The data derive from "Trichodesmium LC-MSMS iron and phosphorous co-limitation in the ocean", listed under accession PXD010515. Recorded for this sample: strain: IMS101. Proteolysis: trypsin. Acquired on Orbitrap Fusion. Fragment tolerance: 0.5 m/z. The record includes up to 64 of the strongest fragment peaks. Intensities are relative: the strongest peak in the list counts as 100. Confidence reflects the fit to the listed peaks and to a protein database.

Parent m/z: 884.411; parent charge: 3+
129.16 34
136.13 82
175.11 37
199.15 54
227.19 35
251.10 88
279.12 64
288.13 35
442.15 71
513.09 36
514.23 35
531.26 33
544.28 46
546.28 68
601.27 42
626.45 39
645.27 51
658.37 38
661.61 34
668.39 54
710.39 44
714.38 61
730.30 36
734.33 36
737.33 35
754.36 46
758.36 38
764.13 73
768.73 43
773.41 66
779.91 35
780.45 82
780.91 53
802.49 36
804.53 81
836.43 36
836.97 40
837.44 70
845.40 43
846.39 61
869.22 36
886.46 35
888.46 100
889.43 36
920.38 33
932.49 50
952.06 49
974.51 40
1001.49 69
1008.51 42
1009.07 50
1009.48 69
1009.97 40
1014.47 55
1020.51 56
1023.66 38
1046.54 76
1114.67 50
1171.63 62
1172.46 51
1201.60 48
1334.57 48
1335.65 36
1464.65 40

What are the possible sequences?
DYYMSAEEAKEYGLIDQVIEER, very high

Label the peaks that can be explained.
175.11 is y1, 546.28 is y4, 645.27 is y5, 773.41 is y6, 888.46 is y7, 1001.49 is y8, 1114.67 is y9, 1171.63 is y10, 1334.57 is y11, 846.39 is y21³⁺, 279.12 is b2, 442.15 is b3, 251.10 is a2, 136.13 is Imm-Y, 889.43 is y7 13C, 1172.46 is y10 13C, 1335.65 is y11 13C

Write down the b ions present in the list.
b2 and b3.

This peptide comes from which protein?
ATP-dependent Clp protease proteolytic subunit (clpP, Q116I0), residues 175 to 196.

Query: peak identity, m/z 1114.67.
The annotation at m/z 1114.67 is y9, which stands for the last 9 residues (LIDQVIEER), charge 1+.

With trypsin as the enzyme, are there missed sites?
Yes; the enzyme missed 1, after K10.